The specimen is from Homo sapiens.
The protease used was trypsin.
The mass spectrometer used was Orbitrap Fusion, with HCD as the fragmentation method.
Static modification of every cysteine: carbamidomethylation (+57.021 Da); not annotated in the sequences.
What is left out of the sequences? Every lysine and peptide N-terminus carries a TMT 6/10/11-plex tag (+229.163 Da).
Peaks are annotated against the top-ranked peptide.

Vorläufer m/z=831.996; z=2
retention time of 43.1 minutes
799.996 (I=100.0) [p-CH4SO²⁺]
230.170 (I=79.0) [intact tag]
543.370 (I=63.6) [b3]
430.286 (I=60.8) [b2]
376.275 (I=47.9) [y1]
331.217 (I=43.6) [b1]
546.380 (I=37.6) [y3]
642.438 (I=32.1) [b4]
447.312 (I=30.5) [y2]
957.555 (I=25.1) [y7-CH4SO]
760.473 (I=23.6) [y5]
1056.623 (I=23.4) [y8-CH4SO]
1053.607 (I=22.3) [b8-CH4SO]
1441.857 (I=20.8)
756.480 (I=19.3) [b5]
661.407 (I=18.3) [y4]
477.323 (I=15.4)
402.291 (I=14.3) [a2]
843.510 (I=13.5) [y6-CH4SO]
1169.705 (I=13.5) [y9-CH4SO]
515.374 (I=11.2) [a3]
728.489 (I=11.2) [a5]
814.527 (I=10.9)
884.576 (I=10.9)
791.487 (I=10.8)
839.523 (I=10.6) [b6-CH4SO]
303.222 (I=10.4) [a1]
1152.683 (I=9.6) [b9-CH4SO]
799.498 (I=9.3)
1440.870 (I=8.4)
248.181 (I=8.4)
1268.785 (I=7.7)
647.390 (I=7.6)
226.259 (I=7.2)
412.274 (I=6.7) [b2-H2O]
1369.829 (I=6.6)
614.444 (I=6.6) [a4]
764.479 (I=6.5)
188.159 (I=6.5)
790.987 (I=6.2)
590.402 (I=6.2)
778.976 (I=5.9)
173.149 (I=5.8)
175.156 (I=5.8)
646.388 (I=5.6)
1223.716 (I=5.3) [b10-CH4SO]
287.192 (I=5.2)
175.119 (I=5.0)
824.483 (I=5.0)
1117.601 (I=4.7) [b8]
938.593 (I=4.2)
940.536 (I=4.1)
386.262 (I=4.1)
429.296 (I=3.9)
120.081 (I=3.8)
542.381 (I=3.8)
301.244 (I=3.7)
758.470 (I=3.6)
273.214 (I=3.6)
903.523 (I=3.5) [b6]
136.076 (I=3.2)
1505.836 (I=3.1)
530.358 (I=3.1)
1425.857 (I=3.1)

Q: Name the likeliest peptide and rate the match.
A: TVIVNM(ox)VDVAK (prob. 99%)

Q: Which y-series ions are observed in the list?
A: y1, y2, y3, y4 and y5.

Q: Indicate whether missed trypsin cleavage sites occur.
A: None present.

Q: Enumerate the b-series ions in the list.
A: b1, b2, b3, b4, b5, b6 and b8.